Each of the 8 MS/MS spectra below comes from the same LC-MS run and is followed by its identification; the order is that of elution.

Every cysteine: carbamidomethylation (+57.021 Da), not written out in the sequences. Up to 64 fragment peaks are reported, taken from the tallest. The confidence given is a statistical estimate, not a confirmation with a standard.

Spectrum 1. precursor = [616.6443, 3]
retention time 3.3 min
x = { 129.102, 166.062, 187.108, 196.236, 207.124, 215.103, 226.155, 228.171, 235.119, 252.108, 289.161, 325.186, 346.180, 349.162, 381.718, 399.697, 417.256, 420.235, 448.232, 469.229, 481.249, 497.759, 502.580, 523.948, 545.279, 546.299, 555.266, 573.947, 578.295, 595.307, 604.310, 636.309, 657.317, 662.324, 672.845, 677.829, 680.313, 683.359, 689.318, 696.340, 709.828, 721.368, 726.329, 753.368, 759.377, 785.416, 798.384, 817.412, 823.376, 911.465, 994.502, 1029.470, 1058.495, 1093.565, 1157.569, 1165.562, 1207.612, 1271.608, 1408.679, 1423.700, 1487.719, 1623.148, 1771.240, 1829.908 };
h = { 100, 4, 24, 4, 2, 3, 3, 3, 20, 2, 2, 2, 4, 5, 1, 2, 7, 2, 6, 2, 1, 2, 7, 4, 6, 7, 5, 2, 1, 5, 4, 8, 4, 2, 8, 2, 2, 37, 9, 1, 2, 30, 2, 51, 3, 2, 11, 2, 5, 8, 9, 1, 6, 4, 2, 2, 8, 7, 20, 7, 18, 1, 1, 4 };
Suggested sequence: DVKPHNVM[Oxidation]IDHENRK, firm, 99%
Modifications: oxidation on M8
Bonds covered: 11 of 14
Protein: Casein kinase II subunit alpha (SMACR_02854, A0A8S8ZX55)
Fragment assignments: 417.256 y3+, 546.299 y4+, 683.359 y5+, 798.384 y6+, 399.697 y6++, 911.465 y7+, 1058.495 y8+, 1157.569 y9+, 1271.608 y10+, 636.309 y10++, 1408.679 y11+, 753.368 y12++, 502.580 y12+++, 817.412 y13++, 545.279 y13+++, 215.103 b2+, 289.161 b5++, 346.180 b6++, 469.229 b8++, 1165.562 b10+, 129.102 y1-H2O+, 994.502 y8-CH4SO+, 1207.612 y10-CH4SO+, 604.310 y10-CH4SO++, 696.340 y11-NH3++, 1487.719 y12-H2O+, 721.368 y12-CH4SO++, 785.416 y13-CH4SO++, 325.186 b3-H2O+, 187.108 a2+, 595.307 precursor-CH4SO+++, 207.124 int. PH-CO, 226.155 int. KP, 228.171 int. VK, 235.119 int. PH, 252.108 int. HN, 349.162 int. PHN, 448.232 int. PHNV

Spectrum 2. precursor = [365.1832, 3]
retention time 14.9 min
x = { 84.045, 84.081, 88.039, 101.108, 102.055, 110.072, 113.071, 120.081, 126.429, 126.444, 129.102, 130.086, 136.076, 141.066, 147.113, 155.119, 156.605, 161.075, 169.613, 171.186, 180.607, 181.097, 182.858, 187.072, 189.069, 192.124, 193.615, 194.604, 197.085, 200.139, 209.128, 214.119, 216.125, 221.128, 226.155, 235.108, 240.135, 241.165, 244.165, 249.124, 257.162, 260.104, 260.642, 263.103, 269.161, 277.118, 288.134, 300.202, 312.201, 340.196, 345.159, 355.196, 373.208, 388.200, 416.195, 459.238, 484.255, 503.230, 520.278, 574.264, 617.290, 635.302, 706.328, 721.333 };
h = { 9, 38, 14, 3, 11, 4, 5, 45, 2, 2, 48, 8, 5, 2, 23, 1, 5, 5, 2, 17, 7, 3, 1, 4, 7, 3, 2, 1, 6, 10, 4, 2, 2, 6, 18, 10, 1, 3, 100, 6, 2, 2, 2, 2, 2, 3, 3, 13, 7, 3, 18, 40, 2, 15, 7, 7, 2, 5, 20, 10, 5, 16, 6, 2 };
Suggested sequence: AKGMADFEPK, firm, 99%
Modifications: none
Bonds covered: 8 of 9
Protein: Glucose-6-phosphate 1-epimerase (SMACR_04833, A0A8S8ZRA4)
Fragment assignments: 147.113 y1+, 244.165 y2+, 373.208 y3+, 520.278 y4+, 260.642 y4++, 635.302 y5+, 200.139 b2+, 257.162 b3+, 388.200 b4+, 194.604 b4++, 459.238 b5+, 574.264 b6+, 721.333 b7+, 129.102 y1-H2O+, 130.086 y1-NH3+, 226.155 y2-H2O+, 355.196 y3-H2O+, 617.290 y5-H2O+, 345.159 y6-NH3++, 240.135 b3-NH3+, 120.081 b3-H2O++, 161.075 int. GM-CO, 187.072 int. AD, 189.069 int. GM, 235.108 int. DF-CO, 249.124 int. FE-CO, 260.104 int. GMA, 263.103 int. DF, 277.118 int. FE, 84.045 imm. E-H2O, 84.081 imm. K-NH3, 88.039 imm. D, 101.108 imm. K, 102.055 imm. E

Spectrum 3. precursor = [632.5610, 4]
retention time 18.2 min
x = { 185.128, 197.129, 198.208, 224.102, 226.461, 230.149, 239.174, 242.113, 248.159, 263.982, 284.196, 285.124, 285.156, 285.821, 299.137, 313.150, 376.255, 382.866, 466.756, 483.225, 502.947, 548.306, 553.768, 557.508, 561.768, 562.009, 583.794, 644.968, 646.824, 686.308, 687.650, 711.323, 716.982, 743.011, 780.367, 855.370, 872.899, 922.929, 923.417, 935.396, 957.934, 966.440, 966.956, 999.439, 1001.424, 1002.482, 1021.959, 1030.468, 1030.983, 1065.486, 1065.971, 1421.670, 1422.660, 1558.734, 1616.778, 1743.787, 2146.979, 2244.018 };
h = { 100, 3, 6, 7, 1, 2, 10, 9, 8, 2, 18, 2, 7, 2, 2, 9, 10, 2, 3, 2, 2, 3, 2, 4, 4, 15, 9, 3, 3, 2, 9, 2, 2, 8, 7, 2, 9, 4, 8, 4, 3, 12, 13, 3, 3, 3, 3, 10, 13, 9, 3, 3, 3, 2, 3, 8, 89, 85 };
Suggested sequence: AIVPSGASTGQHEACELRDGDKTK, firm, 99%
Modifications: only the fixed ones
Bonds covered: 14 of 23
Protein: Enolase (SMACR_00379, A0A8S8ZQ61)
Fragment assignments: 248.159 y2+, 376.255 y3+, 548.306 y5+, 466.756 y8++, 646.824 y11++, 1421.670 y12+, 1558.734 y13+, 1743.787 y15+, 922.929 y16++, 966.440 y17++, 1030.468 y19++, 2146.979 y20+, 2244.018 y21+, 185.128 b2+, 284.196 b3+, 230.149 y2-H2O+, 957.934 y17-NH3++, 1021.959 y19-NH3++, 1065.486 y20-NH3++, 197.129 int. VP, 224.102 int. PSG-H2O, 242.113 int. PSG, 313.150 int. PSGA

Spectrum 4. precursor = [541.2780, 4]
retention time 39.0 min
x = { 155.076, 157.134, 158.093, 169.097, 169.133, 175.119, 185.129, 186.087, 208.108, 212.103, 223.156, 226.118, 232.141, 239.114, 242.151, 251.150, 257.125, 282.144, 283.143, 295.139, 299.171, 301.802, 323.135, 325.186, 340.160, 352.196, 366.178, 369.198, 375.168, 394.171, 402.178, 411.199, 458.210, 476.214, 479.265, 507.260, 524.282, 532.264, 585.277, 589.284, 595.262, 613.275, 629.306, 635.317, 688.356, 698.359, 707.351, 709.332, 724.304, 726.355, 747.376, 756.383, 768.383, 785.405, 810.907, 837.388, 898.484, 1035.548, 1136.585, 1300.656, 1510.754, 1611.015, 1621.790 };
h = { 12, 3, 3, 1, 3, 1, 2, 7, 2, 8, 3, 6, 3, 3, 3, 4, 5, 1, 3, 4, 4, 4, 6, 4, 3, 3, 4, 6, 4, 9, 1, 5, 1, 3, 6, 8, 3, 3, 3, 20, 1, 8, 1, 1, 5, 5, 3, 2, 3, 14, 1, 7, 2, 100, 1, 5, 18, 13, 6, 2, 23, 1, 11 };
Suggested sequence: GPANALQPNYTHLPVGYHGR, firm, 99%
Modifications: none
Bonds covered: 16 of 19
Protein: Fumarylacetoacetase (SMACR_03257, A0A8S9A425)
Fragment assignments: 175.119 y1+, 232.141 y2+, 369.198 y3+, 532.264 y4+, 589.284 y5+, 688.356 y6+, 785.405 y7+, 898.484 y8+, 1035.548 y9+, 1136.585 y10+, 707.351 y12++, 1510.754 y13+, 226.118 b3+, 340.160 b4+, 411.199 b5+, 524.282 b6+, 158.093 y1-NH3+, 768.383 y7-NH3+, 747.376 y13-NH3++, 1621.790 y14-NH3+, 810.907 y14-H2O++, 208.108 b3-H2O+, 323.135 b4-NH3+, 394.171 b5-NH3+, 507.260 b6-NH3+, 635.317 b7-NH3+, 157.134 int. AL-CO, 169.097 int. PA, 185.129 int. AL, 186.087 int. AN, 212.103 int. PN, 223.156 int. HL-CO, 239.114 int. TH, 242.151 int. LQ, 251.150 int. HL, 257.125 int. ANA, 283.143 int. PAN, 299.171 int. NAL, 352.196 int. THL, 375.168 int. PNY, 402.178 int. YTH, 476.214 int. PNYT, 613.275 int. PNYTH, 726.355 int. PNYTHL

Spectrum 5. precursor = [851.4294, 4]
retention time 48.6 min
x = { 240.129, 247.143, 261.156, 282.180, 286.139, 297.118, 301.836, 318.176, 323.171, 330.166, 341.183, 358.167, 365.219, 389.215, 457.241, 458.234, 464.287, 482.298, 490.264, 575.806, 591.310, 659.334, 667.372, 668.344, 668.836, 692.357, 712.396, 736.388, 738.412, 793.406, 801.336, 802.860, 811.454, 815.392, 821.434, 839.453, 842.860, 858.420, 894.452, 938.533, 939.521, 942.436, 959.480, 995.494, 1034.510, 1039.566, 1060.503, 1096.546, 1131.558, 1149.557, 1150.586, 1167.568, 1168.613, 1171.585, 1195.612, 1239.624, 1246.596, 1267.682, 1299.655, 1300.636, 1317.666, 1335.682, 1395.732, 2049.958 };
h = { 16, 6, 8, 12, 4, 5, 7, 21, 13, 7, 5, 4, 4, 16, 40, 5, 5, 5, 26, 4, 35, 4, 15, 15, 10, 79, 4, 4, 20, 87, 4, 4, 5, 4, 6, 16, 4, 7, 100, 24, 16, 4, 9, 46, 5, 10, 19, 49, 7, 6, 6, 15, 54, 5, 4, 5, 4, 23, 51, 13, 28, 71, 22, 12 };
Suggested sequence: GKGDVPIATVTEVQGQAEESAPAATTTTTTTAGGGK, firm, 99%
Modifications: none
Bonds covered: 22 of 35
Protein: BTB domain-containing protein (SMACR_07310, A0A8S8ZHR1)
Fragment assignments: 261.156 y3+, 318.176 y4+, 389.215 y5+, 490.264 y6+, 591.310 y7+, 692.357 y8+, 793.406 y9+, 894.452 y10+, 995.494 y11+, 1096.546 y12+, 1167.568 y13+, 1335.682 y15+, 668.344 y15++, 358.167 b4+, 457.241 b5+, 667.372 b7+, 738.412 b8+, 839.453 b9+, 938.533 b10+, 1039.566 b11+, 1168.613 b12+, 1267.682 b13+, 1395.732 b14+, 1034.510 b21++, 1149.557 y13-H2O+, 1317.666 y15-H2O+, 659.334 y15-H2O++, 575.806 b12-H2O++, 1195.612 b25-H2O++, 1246.596 b26-NH3++, 282.180 int. PIA, 330.166 int. VTE, 341.183 int. PAAT, 482.298 int. PIATV

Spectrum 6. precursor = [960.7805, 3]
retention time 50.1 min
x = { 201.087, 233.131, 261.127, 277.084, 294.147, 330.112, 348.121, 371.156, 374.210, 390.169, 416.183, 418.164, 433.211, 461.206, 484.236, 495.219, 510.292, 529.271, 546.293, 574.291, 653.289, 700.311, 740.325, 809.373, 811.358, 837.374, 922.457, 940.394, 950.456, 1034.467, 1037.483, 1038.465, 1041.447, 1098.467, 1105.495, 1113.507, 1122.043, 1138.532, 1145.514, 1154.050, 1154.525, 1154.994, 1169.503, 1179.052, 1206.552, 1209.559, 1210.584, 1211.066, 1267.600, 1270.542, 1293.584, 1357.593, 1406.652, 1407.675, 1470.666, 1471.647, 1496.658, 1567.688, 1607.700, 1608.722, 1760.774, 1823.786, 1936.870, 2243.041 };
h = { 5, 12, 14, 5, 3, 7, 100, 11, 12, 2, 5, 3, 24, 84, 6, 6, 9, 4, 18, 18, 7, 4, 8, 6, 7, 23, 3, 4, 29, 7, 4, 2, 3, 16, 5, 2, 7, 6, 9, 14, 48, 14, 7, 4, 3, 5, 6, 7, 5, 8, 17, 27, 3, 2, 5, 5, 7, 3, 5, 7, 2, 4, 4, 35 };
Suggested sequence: AEM[Oxidation]IIPASDISEHISTAGTEASGTSNM[Oxidation]K, firm, 99%
Modifications: oxidation on M3 and oxidation on M27
Bonds covered: 19 of 27
Protein: Alpha-1,4 glucan phosphorylase (SMACR_09126, A0A8S8ZGG3)
Fragment assignments: 294.147 y2+, 495.219 y4+, 653.289 y6+, 740.325 y7+, 811.358 y8+, 940.394 y9+, 1041.447 y10+, 1098.467 y11+, 1169.503 y12+, 1270.542 y13+, 1357.593 y14+, 1470.666 y15+, 1823.786 y18+, 1936.870 y19+, 1105.495 y22++, 1210.584 y24++, 201.087 b2+, 348.121 b3+, 461.206 b4+, 574.291 b5+, 1034.467 y11-CH4SO+, 1206.552 y13-CH4SO+, 1293.584 y14-CH4SO+, 2243.041 y23-CH4SO+, 1145.514 y23-NH3++, 330.112 b3-H2O+, 510.292 b5-CH4SO+, 433.211 a4+, 546.293 a5+, 233.131 int. M[Oxidation]I-CO, 261.127 int. M[Oxidation]I, 277.084 int. EM[Oxidation], 371.156 int. PASD, 374.210 int. M[Oxidation]II, 390.169 int. EM[Oxidation]I, 484.236 int. PASDI

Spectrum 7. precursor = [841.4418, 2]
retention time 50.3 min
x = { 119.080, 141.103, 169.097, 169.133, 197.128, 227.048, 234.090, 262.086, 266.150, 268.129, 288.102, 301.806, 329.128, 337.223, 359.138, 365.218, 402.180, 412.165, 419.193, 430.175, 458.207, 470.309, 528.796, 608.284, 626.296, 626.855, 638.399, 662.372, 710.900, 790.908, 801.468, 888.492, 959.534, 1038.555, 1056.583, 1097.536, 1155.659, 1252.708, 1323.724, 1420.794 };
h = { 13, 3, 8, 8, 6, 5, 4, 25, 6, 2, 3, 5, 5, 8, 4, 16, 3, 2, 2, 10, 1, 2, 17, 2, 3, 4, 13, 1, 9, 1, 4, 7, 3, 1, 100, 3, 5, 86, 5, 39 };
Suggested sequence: WGDAPVHSIAAGLM[Oxidation]LK, good, 90%
Modifications: oxidation on M14
Bonds covered: 4 of 15
Protein: Glycolipid 2-alpha-mannosyltransferase (SMACR_04663, A0A8S8ZQE2)
Fragment assignments: 1056.583 y10+, 528.796 y10++, 1155.659 y11+, 1252.708 y12+, 626.855 y12++, 1323.724 y13+, 662.372 y13++, 359.138 b3+, 430.175 b4+, 626.296 b6+, 412.165 b4-H2O+, 608.284 b6-H2O+, 402.180 a4+, 141.103 int. AP-CO, 169.097 int. AP, 169.133 int. PV-CO, 197.128 int. PV

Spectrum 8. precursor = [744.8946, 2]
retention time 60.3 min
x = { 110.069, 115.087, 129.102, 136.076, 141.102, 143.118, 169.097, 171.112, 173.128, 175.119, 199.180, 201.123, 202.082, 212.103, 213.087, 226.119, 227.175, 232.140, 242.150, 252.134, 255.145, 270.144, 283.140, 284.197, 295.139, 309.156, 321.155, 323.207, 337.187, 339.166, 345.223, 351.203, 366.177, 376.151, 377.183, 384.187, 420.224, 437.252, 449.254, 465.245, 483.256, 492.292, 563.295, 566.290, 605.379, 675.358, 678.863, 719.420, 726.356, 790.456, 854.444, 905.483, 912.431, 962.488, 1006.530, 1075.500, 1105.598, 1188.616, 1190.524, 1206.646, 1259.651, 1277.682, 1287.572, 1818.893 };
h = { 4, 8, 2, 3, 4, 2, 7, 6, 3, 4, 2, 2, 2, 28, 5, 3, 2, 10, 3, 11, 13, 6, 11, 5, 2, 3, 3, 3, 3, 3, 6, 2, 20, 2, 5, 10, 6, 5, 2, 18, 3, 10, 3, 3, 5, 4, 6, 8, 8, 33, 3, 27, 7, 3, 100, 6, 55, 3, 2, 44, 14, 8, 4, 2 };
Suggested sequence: GGPATVTDANLFLGR, firm, 99%
Modifications: none
Bonds covered: 12 of 14
Protein: 5-oxoprolinase (SMACR_03136, A0A8S8ZXX1)
Fragment assignments: 175.119 y1+, 232.140 y2+, 345.223 y3+, 492.292 y4+, 605.379 y5+, 719.420 y6+, 790.456 y7+, 905.483 y8+, 1006.530 y9+, 1105.598 y10+, 1206.646 y11+, 1277.682 y12+, 212.103 b3+, 283.140 b4+, 384.187 b5+, 483.256 b6+, 678.863 y13-H2O++, 366.177 b5-H2O+, 465.245 b6-H2O+, 566.290 b7-H2O+, 255.145 a4+, 141.102 int. PA-CO, 143.118 int. LG-CO, 169.097 int. PA, 171.112 int. LG, 173.128 int. TV-CO, 201.123 int. TV, 226.119 int. GPA, 252.134 int. PAT-H2O, 270.144 int. PAT

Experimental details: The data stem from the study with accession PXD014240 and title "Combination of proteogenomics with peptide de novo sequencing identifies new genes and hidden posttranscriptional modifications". In terms of species, the sample is from Sordaria macrospora. The sample: strain: R19027 (wild type); genotype: wild type; genome: PRJNA391581; material: mycelium; time: 7 days; medium: BMM liquid medium; method: trypsin digestion, pH 8. Protease: trypsin.